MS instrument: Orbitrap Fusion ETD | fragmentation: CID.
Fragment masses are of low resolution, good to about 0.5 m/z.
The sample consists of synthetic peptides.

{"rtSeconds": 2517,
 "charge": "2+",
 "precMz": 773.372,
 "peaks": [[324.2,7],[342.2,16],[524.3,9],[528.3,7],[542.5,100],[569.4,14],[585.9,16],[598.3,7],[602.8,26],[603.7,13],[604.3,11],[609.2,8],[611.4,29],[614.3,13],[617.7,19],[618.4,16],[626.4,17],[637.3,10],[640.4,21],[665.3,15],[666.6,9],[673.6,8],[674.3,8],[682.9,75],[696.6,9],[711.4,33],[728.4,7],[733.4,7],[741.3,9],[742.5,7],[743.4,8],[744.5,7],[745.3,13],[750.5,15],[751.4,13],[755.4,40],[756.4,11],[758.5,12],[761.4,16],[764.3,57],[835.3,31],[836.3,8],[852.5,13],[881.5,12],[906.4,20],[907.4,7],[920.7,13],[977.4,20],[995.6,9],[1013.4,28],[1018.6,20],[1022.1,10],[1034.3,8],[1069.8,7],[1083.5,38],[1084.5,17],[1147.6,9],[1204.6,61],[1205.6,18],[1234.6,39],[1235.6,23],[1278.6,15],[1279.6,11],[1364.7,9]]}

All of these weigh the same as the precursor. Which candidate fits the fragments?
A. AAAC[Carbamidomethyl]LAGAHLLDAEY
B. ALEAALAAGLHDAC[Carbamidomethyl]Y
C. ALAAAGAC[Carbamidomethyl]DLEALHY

B
Series b and y, matched ions: 5 for A, 15 for B and 3 for C.

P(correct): 0.99
Fragment assignments:
  324.2 y2-H2O
  342.2 y2
  528.3 y4
  569.4 b6
  602.8 b13++
  640.4 b7
  665.3 y5
  682.9 b14++
  711.4 b8
  750.5 b9-H2O
  764.3 prec-H2O++
  835.3 y7
  836.3 y7 13C
  881.5 b10
  906.4 y8
  907.4 y8 13C
  977.4 y9
  1018.6 b11
  1204.6 b13
  1205.6 b13 13C
  1364.7 b14